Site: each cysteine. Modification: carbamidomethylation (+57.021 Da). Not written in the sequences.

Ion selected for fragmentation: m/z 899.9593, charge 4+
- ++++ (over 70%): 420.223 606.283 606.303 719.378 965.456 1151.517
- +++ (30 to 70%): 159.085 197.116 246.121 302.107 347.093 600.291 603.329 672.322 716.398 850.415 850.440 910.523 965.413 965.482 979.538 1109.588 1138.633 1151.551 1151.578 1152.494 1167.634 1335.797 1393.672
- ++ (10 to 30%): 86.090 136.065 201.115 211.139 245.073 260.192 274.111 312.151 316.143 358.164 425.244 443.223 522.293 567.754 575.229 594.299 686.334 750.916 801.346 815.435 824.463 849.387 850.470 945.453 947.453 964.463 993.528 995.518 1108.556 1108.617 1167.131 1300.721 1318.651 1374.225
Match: EKEERPPELPLLSEQLSLDELWDMLGECLK
Reliability: 90%
Other candidates: none
Modified residues: only the fixed ones
Molecular formula: C158H254N38O53S2
Theoretical neutral mass: 3595.7790 Da
Error: +8.1 ppm
Backbone bonds with an ion: 11 of 29
Organism: Homo sapiens
Identified fragments: 260.192 (y2) | 420.223 (y3) | 606.283 (y5) | 719.378 (y6) | 850.415 (y7) | 965.456 (y8) | 1151.517 (y9) | 1393.672 (y11) | 672.322 (b5) | 1108.556 (b9) | 716.398 (b12++) | 567.754 (y9-NH3++) | 594.299 (b10-H2O++) | 750.916 (b13-H2O++) | 815.435 (b14-H2O++)

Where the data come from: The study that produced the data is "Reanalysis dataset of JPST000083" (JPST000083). Taxonomy: Homo sapiens. Sample details: strain: 414C2 induced pluripotent stem cell line; material: cells. The protease used was trypsin. Mass spectrometer used: TripleTOF 5600.